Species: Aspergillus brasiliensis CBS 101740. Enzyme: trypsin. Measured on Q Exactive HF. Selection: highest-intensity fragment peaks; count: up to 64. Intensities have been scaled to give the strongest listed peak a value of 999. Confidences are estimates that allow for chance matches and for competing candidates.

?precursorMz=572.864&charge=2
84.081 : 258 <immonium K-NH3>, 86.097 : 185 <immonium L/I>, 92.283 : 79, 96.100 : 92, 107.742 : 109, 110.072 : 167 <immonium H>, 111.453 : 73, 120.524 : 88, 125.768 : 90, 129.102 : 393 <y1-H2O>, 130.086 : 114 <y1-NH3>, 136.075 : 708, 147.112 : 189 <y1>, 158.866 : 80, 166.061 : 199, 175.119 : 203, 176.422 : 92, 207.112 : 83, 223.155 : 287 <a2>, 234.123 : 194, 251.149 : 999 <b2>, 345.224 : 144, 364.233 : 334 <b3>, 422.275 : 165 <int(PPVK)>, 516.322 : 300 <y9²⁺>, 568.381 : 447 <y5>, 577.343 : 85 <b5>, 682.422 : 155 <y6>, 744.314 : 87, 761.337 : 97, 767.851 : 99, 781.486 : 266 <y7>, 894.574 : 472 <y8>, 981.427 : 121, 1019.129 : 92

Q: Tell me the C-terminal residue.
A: It is lysine (K).

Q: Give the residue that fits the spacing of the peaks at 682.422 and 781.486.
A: gap=99.064; residue=valine (V); residue mass=99.068

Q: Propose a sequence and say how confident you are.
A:
- LHLVNPPVKK (very strong)

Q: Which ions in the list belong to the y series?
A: y1, y5, y6, y7, y8 and y9.